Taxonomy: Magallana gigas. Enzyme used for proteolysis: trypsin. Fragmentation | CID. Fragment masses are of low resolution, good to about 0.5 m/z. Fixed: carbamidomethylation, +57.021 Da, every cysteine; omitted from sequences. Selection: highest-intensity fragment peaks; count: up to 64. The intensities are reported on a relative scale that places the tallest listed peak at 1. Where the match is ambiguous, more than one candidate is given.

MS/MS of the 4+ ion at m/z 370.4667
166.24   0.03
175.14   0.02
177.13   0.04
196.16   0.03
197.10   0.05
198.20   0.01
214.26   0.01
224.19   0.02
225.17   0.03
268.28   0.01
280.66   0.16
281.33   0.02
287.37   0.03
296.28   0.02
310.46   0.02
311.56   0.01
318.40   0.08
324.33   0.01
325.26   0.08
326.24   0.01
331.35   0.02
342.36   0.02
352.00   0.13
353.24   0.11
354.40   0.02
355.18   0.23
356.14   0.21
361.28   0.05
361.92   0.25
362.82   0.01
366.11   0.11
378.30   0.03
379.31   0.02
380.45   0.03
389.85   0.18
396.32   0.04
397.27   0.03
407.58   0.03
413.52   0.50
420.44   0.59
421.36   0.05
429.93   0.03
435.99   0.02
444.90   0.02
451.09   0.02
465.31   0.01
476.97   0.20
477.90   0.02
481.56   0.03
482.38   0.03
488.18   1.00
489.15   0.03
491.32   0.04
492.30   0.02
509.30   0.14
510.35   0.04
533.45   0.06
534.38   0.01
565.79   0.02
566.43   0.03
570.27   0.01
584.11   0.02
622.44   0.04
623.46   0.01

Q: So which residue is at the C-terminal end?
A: That is arginine (R).

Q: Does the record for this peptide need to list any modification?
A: No.

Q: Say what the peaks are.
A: {"175.14": "y1", "225.17": "b2-NH3", "280.66": "y6 3+", "352.00": "y5 2+", "366.11": "prec-H2O 4+", "413.52": "y10 3+", "420.44": "y6 2+", "476.97": "y7 2+", "509.30": "b5-H2O", "533.45": "y8 2+"}

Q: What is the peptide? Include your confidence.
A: QIATLLHELERR [near certain]

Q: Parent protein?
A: 3-ketoacyl-CoA thiolase B, peroxisomal (A0A8W8MCJ4), residues 387 to 398 (other genes whose proteins hold it: 4).

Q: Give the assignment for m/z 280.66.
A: The ion at m/z 280.66 is y6 3+, corresponding to the last 6 residues (HELERR), charge 3+.

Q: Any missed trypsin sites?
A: Missed cleavages: 1; C-terminal to R11.

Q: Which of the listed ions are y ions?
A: y1, y5, y6, y7, y8 and y10.